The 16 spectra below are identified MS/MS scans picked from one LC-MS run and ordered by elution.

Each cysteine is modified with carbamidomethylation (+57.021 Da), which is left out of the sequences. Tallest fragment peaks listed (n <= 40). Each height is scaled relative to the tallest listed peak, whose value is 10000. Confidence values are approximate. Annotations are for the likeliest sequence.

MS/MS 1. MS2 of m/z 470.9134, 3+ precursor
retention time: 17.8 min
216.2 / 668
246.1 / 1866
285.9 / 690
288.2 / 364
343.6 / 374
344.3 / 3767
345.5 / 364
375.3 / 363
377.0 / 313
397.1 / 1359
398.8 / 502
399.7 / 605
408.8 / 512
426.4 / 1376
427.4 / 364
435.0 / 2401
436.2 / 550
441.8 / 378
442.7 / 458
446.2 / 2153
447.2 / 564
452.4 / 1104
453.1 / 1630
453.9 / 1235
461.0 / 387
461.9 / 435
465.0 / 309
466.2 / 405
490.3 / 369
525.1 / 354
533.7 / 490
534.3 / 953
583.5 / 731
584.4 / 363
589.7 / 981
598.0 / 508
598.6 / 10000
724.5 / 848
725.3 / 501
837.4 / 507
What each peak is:
216.2: b_2
246.1: y_2
344.3: y_6^2
375.3: y_3
408.8: y_7^2
446.2: y_4
447.2: y_4 M+1
490.3: y_8^2
533.7: y_9^2
583.5: b_10^2
598.6: y_10^2
724.5: b_6
725.3: b_6 M+1
837.4: b_7
Candidate sequences:
  SKESYELKAEAR (confident, 99%)
PTMs: none
Formula: C60H99N17O22
Mass error: +2.3 ppm
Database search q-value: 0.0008
Order not shown by the fragments: S1-K2, A11-R12

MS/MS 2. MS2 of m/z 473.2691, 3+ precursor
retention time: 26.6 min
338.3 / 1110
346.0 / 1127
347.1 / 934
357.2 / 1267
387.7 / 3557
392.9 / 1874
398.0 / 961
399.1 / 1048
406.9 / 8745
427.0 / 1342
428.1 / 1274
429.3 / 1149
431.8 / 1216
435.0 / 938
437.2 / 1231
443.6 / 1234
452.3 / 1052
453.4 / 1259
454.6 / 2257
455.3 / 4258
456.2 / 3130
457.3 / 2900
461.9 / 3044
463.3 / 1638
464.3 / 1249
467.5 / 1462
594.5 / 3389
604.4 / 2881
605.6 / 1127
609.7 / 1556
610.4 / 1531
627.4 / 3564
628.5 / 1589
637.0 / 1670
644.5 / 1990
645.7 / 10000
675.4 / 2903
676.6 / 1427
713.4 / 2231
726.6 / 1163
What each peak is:
338.3: y_6^2
387.7: y_7^2
452.3: y_8^2
467.5: parent-H2O^3
604.4: y_5
645.7: y_12^2
675.4: y_6
676.6: y_6 M+1
Candidate sequences:
  KASVEEVAEKTVK (confident, 99%)
PTMs: none
Formula: C61H108N16O22
Mass error: +2.2 ppm
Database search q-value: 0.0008
Order not shown by the fragments: A2-E5, E9-K13

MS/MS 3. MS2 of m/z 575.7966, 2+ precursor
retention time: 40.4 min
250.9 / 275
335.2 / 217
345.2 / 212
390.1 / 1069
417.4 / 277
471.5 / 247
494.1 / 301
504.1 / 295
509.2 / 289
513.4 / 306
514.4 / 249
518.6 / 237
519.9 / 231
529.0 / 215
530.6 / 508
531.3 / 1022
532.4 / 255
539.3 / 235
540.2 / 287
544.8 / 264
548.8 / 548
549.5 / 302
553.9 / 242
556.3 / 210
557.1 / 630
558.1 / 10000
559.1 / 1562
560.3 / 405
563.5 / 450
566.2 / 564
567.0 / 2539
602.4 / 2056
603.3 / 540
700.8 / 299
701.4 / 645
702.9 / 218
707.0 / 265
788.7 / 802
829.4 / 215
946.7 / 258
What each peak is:
335.2: a_4
345.2: b_4-H2O
417.4: y_3
513.4: y_4-H2O
531.3: y_4
532.4: y_4 M+1
549.5: b_6
567.0: parent-H2O^2
602.4: y_5
603.3: y_5 M+1
701.4: y_6
788.7: y_7
829.4: b_9-H2O
Candidate sequences:
  FGGTSVANLER (confident, 99%)
PTMs: none
Formula: C49H79N15O17
Mass error: +0.7 ppm
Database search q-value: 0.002
Order not shown by the fragments: F1-T4, L9-R11

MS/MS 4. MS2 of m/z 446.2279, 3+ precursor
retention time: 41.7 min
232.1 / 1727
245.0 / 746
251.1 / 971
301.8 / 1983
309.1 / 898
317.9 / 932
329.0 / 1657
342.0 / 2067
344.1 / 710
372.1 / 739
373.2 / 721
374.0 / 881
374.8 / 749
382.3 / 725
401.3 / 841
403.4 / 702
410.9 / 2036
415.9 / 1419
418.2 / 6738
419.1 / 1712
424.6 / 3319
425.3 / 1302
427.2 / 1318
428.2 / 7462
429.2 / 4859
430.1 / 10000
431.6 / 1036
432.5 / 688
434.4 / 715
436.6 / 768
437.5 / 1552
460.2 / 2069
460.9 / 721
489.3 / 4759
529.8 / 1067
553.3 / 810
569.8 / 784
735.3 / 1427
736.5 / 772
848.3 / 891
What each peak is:
232.1: y_2
251.1: a_2
301.8: y_5^2 or b_6-H2O^2
401.3: y_3-NH3
415.9: b_8-H2O^2
418.2: y_3
419.1: y_3 M+1
424.6: b_8^2
430.1: y_8^2
460.2: b_9^2 or b_4-H2O
489.3: y_4
529.8: y_10^2
553.3: b_10^2
735.3: b_7
736.5: b_7 M+1
848.3: b_8
Candidate sequences:
  YDKAAADLAWGR (confident, 99%)
PTMs: none
Formula: C60H89N17O18
Mass error: +3.5 ppm
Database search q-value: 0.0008
Order not shown by the fragments: Y1-D2, K3-A4, A5-D7, G11-R12

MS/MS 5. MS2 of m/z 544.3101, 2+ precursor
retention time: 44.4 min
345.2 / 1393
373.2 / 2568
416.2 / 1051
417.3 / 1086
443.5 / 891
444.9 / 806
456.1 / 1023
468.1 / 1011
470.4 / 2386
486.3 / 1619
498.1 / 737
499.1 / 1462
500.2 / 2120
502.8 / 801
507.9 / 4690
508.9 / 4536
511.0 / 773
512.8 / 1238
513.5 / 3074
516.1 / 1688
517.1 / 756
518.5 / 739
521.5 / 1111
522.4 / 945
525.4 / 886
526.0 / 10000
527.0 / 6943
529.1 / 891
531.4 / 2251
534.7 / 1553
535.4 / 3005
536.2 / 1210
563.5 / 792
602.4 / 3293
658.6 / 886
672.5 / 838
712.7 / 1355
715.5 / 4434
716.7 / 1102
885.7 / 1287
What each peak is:
345.2: a_4
373.2: b_4
416.2: y_4
443.5: y_9^2
486.3: b_5
531.4: y_5
535.4: parent-H2O^2
602.4: y_6
672.5: b_7
715.5: y_7
716.7: y_7 M+1
885.7: y_9
Candidate sequences:
  TTGILADGAIR (confident, 99%)
PTMs: none
Formula: C46H82N14O16
Mass error: +2.1 ppm
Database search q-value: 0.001
Order not shown by the fragments: G3-I4, G8-R11

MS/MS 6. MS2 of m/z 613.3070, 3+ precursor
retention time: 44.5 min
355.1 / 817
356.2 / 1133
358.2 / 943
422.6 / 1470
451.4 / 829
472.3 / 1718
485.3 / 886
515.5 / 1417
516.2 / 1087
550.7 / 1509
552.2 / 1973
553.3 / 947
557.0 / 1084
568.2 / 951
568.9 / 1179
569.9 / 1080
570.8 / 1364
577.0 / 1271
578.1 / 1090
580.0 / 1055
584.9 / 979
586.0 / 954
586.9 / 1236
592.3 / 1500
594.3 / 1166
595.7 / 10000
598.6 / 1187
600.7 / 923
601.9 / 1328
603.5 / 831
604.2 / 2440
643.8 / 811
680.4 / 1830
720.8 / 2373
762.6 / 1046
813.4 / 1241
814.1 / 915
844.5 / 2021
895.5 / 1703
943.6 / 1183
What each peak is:
356.2: b_3-NH3
358.2: b_6^2
451.4: y_3
472.3: b_8^2
516.2: b_9^2
552.2: y_4
553.3: y_4 M+1
580.0: b_10^2
643.8: b_11^2
680.4: y_5
844.5: b_7
895.5: y_7
943.6: b_8
Candidate sequences:
  RTDLTQEVSQQTFER (confident, 99%)
PTMs: none
Formula: C76H124N24O29
Mass error: +1.4 ppm
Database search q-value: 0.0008
Order not shown by the fragments: R1-Q6, F13-R15

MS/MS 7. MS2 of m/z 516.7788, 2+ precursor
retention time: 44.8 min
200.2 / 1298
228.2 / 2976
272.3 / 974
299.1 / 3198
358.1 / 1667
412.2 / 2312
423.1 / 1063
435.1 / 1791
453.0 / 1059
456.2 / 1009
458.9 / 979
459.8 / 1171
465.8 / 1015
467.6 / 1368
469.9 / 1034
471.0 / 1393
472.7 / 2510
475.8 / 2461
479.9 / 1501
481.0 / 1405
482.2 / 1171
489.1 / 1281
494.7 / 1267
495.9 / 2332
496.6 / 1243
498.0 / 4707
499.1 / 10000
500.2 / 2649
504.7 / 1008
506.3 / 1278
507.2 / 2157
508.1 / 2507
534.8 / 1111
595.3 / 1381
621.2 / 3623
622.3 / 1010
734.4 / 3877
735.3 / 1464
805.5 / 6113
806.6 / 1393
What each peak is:
200.2: a_2
228.2: b_2
299.1: b_3
412.2: b_4
435.1: y_3
459.8: y_8^2
506.3: y_4
621.2: y_5
622.3: y_5 M+1
734.4: y_6
735.3: y_6 M+1
805.5: y_7
806.6: y_7 M+1
Candidate sequences:
  NLALDAPYR (confident, 99%)
PTMs: none
Formula: C46H73N13O14
Mass error: +3.0 ppm
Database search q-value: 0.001
Order not shown by the fragments: P7-R9

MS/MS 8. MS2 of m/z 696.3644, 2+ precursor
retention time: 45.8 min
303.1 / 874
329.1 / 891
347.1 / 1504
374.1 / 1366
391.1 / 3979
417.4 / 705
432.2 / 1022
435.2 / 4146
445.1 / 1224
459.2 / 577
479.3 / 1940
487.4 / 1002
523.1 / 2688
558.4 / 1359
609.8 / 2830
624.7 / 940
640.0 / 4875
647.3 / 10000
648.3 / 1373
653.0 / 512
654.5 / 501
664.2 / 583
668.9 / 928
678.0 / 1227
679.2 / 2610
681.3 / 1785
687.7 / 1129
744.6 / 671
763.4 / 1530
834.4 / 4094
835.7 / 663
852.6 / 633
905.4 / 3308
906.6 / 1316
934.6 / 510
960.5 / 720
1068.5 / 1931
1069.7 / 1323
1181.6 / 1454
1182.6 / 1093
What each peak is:
432.2: y_4
459.2: a_4
487.4: b_4
558.4: b_5
640.0: y_12^2
648.3: y_6
687.7: parent-H2O^2
763.4: y_7
834.4: y_8
905.4: y_9
906.6: y_9 M+1
960.5: b_9
1068.5: y_10
1069.7: y_10 M+1
1181.6: y_11
1182.6: y_11 M+1
Candidate sequences:
  IPLYAADTDSVAR (confident, 99%)
PTMs: none
Formula: C61H98N16O21
Mass error: +3.6 ppm
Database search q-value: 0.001
Order not shown by the fragments: T8-D9, S10-R13

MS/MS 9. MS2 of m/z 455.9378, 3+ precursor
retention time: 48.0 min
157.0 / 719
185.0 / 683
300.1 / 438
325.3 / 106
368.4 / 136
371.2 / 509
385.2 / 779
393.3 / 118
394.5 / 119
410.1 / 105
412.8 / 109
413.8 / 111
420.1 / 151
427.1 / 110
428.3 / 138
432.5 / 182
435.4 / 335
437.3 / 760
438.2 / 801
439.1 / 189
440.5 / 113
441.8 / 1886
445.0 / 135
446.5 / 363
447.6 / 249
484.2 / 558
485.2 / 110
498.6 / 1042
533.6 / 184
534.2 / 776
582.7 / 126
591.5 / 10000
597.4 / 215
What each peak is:
185.0: b_2
300.1: b_3
371.2: b_4
385.2: y_7^2
441.8: y_8^2
484.2: b_5
485.2: b_5 M+1
498.6: y_9^2
591.5: y_11^2
597.4: b_6
Candidate sequences:
  AIDALIPVGRGQR (probable, 90%)
PTMs: none
Formula: C59H104N20O17
Mass error: +2.0 ppm
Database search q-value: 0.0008
Order not shown by the fragments: A1-I2, P7-R13

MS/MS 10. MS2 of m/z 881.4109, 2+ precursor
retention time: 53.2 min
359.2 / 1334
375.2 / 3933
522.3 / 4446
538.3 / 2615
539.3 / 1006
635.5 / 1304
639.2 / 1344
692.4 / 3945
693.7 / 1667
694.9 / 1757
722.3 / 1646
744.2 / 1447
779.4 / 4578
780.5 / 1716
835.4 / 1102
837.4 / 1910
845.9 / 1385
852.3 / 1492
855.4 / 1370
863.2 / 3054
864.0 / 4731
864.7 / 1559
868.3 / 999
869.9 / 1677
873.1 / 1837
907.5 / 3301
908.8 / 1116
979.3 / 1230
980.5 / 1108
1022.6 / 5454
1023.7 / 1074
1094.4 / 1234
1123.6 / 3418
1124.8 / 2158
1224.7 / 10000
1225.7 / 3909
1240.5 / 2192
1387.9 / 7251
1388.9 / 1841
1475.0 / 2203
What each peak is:
359.2: y_3
375.2: b_3
522.3: y_4
538.3: b_4
539.3: b_4 M+1
635.5: y_5
639.2: b_5
692.4: y_6
722.3: b_6-H2O
744.2: y_13^2
779.4: y_7
780.5: y_7 M+1
837.4: b_7-H2O
855.4: b_7
907.5: y_8
1022.6: y_9
1023.7: y_9 M+1
1123.6: y_10
1124.8: y_10 M+1
1224.7: y_11
1225.7: y_11 M+1
1240.5: b_11
1387.9: y_12
1388.9: y_12 M+1
Candidate sequences:
  CDVYTTDQSGLYAIR (confident, 99%)
PTMs: only the fixed ones
Formula: C75H116N20O27S
Mass error: +1.9 ppm
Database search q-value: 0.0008
Order not shown by the fragments: C1-D2, A13-R15

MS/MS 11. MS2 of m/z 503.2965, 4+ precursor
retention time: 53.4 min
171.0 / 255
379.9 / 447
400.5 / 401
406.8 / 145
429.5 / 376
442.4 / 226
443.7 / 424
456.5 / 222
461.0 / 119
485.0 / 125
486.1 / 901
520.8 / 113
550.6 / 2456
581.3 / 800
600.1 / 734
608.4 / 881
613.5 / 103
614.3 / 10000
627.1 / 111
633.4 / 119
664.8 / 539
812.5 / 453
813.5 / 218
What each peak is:
171.0: b_2
379.9: y_7^2
400.5: y_11^3
429.5: y_8^2
456.5: b_9^2
486.1: y_9^2
550.6: y_10^2
581.3: y_16^3
600.1: y_11^2
608.4: y_17-H2O^3 or y_17-NH3^3
614.3: y_17^3
664.8: y_12^2
812.5: b_8
813.5: b_8 M+1
Candidate sequences:
  GIVKVGEEVEIVGIRPTSK (probable, 90%)
PTMs: none
Formula: C89H156N24O28
Mass error: +2.4 ppm
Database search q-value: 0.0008
Order not shown by the fragments: G1-I2, K4-E7, G13-K19

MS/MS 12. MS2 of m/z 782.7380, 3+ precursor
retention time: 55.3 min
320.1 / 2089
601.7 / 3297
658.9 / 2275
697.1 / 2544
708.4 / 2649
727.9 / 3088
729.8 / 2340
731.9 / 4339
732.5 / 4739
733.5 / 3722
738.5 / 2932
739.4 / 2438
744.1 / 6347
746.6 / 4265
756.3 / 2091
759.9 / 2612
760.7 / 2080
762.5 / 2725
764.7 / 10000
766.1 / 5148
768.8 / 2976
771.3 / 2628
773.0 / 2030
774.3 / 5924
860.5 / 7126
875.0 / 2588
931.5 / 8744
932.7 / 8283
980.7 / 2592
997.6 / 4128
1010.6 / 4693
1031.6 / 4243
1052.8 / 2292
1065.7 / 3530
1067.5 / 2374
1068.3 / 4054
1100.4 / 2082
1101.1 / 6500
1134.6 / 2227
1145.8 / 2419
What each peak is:
601.7: b_11^2
658.9: b_12^2
708.4: b_13^2
731.9: y_14^2
732.5: y_7
738.5: b_7-H2O
744.1: b_14^2
860.5: y_8
931.5: y_9
997.6: b_9
1067.5: y_20^2
1100.4: b_21^2
Candidate sequences:
  VLDENKGQIGFDVAQNETGLAK (probable, 90%)
PTMs: none
Formula: C101H164N28O36
Mass error: +2.5 ppm
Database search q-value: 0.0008
Order not shown by the fragments: V1-L2, D3-Q8, G10-F11, N16-A21

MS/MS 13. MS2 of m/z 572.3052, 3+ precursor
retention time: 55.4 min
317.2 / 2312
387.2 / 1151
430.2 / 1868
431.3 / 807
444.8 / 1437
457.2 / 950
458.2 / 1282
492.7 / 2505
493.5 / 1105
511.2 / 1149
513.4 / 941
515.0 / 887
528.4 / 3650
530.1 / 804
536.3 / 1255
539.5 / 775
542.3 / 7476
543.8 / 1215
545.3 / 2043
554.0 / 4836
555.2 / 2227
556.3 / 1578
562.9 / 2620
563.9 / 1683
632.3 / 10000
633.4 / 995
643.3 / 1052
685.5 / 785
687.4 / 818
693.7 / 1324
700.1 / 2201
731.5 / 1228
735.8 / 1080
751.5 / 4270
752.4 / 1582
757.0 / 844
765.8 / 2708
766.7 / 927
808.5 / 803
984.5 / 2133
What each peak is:
317.2: y_3
430.2: y_4
457.2: b_8^2
492.7: b_9^2
542.3: b_10^2
545.3: y_5
632.3: y_6
633.4: y_6 M+1
643.3: b_12^2
700.1: b_13^2
731.5: y_7
757.0: y_14-H2O^2
765.8: y_14^2
984.5: b_9
Candidate sequences:
  IAQDKLEDAVSDIAAR (confident, 99%)
PTMs: none
Formula: C72H123N21O27
Mass error: +2.4 ppm
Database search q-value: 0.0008
Order not shown by the fragments: I1-A2, Q3-D8, A14-R16

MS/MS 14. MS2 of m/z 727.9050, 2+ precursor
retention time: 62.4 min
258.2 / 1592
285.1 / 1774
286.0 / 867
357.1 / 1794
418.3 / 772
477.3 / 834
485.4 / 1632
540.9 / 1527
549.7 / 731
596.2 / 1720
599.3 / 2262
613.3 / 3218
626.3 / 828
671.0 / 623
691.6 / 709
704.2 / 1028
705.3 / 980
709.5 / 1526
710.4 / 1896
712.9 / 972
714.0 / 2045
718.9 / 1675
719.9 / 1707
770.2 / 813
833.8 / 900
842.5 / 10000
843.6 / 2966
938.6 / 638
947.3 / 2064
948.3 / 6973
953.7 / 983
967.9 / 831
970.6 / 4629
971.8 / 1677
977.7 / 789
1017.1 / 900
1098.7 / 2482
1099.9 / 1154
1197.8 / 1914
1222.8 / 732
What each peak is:
258.2: b_2
357.1: b_3
418.3: y_4
540.9: y_10-H2O^2
549.7: y_10^2
596.2: b_5-NH3
613.3: b_5
710.4: b_6
718.9: parent-H2O^2
842.5: y_8
843.6: y_8 M+1
938.6: b_8
970.6: y_9
971.8: y_9 M+1
1098.7: y_10
1197.8: y_11
Candidate sequences:
  WAVQQPDIVALSK (confident, 99%)
PTMs: none
Formula: C67H107N17O19
Mass error: +1.7 ppm
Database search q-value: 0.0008
Order not shown by the fragments: W1-A2, D7-I8, A10-K13

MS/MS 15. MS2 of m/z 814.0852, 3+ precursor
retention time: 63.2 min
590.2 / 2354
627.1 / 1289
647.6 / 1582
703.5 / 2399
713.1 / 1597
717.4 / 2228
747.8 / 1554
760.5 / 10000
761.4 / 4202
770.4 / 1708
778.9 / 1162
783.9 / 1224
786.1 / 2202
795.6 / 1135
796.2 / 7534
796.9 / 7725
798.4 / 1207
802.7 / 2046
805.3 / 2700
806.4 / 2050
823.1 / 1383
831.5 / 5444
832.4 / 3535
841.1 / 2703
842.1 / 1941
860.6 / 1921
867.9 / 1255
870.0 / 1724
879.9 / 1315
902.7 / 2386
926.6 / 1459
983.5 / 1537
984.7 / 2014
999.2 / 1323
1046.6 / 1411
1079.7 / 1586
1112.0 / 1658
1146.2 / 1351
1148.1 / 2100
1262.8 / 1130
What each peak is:
647.6: b_13^2
703.5: y_7
760.5: y_8
761.4: y_8 M+1
770.4: b_16^2
831.5: y_9
832.4: y_9 M+1
841.1: b_18^2
860.6: b_19-H2O^2
902.7: y_10
983.5: b_21^2
1046.6: y_12
1079.7: b_11
1112.0: y_24^2 or b_24^2
1262.8: y_14
Candidate sequences:
  AFGGEKAGFTLVDTGSAAGLDGSIAK (probable, 90%)
PTMs: none
Formula: C107H170N28O37
Mass error: +2.3 ppm
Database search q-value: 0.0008
Order not shown by the fragments: A1-L11, G15-S16, L20-D21, G22-K26

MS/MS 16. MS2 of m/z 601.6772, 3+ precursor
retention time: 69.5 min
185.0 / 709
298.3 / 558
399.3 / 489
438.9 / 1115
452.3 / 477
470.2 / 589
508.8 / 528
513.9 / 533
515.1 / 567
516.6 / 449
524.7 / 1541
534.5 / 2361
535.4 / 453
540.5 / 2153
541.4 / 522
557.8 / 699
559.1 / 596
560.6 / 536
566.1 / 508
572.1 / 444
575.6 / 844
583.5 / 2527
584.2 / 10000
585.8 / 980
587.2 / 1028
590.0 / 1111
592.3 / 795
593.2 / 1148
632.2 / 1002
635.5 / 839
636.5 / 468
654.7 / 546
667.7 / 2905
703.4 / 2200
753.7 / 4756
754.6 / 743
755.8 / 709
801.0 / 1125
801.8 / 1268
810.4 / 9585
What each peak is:
298.3: b_3
399.3: b_4
438.9: y_7^2
452.3: b_5-H2O
470.2: b_5
524.7: y_9^2
540.5: y_15^3
575.6: y_10^2
632.2: y_11^2
635.5: y_5
654.7: b_7
667.7: y_12^2
753.7: y_14^2
801.0: y_15-H2O^2
810.4: y_15^2
Candidate sequences:
  ALLTAALTGDLKNAQFR (confident, 99%)
PTMs: none
Formula: C80H135N23O24
Mass error: +2.6 ppm
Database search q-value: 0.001
Order not shown by the fragments: A1-L2, G9-D10, L11-K12, N13-R17

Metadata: Peptides were produced with trypsin as the protease. The measurements were made on LTQ Orbitrap Elite. The fragment scans are low resolution (about ±0.5 m/z).